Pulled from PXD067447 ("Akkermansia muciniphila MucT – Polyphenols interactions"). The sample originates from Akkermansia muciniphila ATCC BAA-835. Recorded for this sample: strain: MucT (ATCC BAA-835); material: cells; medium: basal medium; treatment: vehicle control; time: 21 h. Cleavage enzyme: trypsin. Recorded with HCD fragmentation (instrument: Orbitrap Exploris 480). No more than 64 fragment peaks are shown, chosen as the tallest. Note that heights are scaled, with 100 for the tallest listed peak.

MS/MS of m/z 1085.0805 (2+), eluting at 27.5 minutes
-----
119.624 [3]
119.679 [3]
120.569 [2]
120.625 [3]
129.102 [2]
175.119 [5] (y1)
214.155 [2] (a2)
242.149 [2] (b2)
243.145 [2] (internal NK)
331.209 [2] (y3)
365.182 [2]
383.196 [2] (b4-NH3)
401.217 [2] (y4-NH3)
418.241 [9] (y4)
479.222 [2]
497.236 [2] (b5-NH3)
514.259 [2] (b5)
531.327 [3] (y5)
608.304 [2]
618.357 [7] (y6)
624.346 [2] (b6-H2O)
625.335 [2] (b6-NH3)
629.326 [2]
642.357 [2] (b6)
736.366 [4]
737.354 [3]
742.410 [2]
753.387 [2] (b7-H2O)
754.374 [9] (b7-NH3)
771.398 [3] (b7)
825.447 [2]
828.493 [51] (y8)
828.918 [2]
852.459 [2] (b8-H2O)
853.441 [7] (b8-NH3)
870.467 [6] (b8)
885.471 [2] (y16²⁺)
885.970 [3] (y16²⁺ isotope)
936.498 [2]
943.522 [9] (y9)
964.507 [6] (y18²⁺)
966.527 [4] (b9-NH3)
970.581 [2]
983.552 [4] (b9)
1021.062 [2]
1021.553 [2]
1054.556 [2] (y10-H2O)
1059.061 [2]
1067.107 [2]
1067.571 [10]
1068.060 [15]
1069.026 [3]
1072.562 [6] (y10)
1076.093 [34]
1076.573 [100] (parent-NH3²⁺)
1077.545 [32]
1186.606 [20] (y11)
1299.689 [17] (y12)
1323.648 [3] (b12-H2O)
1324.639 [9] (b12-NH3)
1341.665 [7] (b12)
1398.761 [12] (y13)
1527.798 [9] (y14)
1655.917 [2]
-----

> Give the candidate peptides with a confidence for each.
QLGTNKEVINEDPISISGVR
Confidence: very high

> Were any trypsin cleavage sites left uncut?
Yes: after K6 (1 in all).

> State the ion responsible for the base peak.
That peak, m/z 1076.573, is parent-NH3²⁺: the whole peptide after loss of ammonia.